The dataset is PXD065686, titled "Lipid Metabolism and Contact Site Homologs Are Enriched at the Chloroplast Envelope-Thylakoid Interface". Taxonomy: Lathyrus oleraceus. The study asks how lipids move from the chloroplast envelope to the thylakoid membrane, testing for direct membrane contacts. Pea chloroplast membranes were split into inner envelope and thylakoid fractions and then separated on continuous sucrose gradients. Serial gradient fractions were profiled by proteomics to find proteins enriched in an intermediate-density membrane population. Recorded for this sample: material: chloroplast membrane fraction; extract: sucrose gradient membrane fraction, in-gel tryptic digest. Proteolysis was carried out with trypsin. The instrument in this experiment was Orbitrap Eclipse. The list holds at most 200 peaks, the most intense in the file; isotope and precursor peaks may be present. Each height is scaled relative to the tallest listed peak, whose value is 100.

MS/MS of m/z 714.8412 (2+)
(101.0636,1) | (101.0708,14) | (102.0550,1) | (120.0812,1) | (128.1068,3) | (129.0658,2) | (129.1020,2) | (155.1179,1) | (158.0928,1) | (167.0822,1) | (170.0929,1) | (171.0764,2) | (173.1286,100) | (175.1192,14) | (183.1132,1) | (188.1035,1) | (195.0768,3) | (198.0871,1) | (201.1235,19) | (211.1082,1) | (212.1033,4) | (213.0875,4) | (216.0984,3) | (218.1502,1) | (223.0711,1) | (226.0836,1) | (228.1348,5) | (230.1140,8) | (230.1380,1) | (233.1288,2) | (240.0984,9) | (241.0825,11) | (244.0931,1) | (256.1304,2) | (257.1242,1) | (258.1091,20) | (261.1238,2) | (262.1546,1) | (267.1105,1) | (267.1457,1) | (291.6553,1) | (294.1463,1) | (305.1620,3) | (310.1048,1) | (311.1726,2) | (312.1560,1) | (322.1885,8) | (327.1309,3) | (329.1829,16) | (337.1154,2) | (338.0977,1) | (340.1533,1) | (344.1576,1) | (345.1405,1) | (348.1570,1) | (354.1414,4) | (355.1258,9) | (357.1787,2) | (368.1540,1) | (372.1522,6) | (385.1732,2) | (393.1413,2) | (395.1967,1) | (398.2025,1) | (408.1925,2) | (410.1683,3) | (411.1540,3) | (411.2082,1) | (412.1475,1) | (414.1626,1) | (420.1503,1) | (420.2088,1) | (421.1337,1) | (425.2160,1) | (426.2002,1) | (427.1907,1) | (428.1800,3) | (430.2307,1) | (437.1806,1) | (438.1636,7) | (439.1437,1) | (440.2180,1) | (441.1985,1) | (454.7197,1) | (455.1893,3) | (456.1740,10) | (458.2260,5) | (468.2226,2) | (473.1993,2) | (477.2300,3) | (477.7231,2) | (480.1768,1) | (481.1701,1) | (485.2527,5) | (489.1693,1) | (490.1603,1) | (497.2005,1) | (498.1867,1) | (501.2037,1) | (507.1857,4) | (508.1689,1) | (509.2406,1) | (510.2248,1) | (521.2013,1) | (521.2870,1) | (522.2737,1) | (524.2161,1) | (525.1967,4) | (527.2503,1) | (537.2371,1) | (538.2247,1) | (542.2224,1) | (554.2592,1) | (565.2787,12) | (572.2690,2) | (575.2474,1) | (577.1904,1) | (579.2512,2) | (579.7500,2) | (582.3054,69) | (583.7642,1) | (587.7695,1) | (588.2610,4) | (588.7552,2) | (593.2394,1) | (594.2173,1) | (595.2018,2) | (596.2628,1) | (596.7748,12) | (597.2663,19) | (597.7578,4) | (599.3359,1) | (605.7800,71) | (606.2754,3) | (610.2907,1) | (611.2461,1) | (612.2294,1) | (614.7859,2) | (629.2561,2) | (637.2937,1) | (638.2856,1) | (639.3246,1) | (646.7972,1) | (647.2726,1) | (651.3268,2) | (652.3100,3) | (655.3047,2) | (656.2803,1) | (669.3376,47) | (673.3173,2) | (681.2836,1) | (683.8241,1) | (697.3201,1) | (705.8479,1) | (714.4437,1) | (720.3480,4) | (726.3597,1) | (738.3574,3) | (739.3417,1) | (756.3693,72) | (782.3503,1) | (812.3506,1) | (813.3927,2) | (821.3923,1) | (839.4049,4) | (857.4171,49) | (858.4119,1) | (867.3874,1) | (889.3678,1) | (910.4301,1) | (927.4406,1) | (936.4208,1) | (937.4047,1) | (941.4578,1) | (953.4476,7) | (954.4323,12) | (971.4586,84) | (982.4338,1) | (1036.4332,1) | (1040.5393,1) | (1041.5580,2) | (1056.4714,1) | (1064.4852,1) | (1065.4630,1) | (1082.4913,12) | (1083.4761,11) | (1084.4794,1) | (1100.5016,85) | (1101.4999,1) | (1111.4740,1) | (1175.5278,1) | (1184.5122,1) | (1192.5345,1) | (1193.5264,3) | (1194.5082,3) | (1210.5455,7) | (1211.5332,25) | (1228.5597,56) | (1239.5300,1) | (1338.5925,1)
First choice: TVQENTSSPYFR (confident)
Elemental formula: C62H93N17O22
Calculated monoisotopic mass: 1427.6681 Da
Mass error: -0.2 ppm
Matched intensity: 79%
Bonds covered: 10 of 11
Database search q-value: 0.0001
Organism: Pisum sativum
Precursor neutral mass: 1427.668 Da
Annotation:
* 101.0708 = imm(Q)
* 102.0550 = imm(E)
* 120.0812 = imm(F)
* 158.0928 = y1-NH3+
* 173.1286 = a2+
* 175.1192 = y1+
* 183.1132 = b2-H2O+
* 188.1035 = int. NT-CO
* 198.0871 = int. NT-H2O
* 201.1235 = b2+
* 216.0984 = int. NT
* 226.0836 = int. EN-H2O
* 228.1348 = int. VQ
* 230.1140 = int. QE-CO
* 233.1288 = int. PY-CO
* 240.0984 = int. QE-H2O
* 244.0931 = int. EN
* 258.1091 = int. QE
* 261.1238 = int. PY
* 305.1620 = y2-NH3+
* 311.1726 = b3-H2O+
* 312.1560 = b3-NH3+
* 322.1885 = y2+
* 327.1309 = int. ENT-H2O
* 329.1829 = b3+
* 345.1405 = int. ENT
* 348.1570 = int. SPY
* 354.1414 = int. QEN-H2O
* 357.1787 = int. VQE
* 372.1522 = int. QEN
* 408.1925 = int. PYF
* 420.2088 = y7-H2O++
* 430.2307 = a4+
* 440.2180 = b4-H2O+
* 441.1985 = b4-NH3+
* 458.2260 = b4+
* 468.2226 = y3-NH3+
* 473.1993 = int. QENT
* 477.2300 = y8-H2O++
* 477.7231 = y8-NH3++
* 485.2527 = y3+
* 554.2592 = b5-H2O+
* 565.2787 = y4-NH3+
* 572.2690 = b5+
* 582.3054 = y4+
* 605.7800 = y10-H2O++
* 614.7859 = y10++
* 651.3268 = y5-H2O+
* 652.3100 = y5-NH3+
* 655.3047 = b6-H2O+
* 669.3376 = y5+
* 673.3173 = b6+
* 738.3574 = y6-H2O+
* 739.3417 = y6-NH3+
* 756.3693 = y6+
* 839.4049 = y7-H2O+
* 857.4171 = y7+
* 953.4476 = y8-H2O+
* 954.4323 = y8-NH3+
* 971.4586 = y8+
* 1082.4913 = y9-H2O+
* 1083.4761 = y9-NH3+
* 1084.4794 = y9-NH3+ isotope
* 1100.5016 = y9+
* 1101.4999 = y9+ isotope
* 1210.5455 = y10-H2O+
* 1211.5332 = y10-NH3+
* 1228.5597 = y10+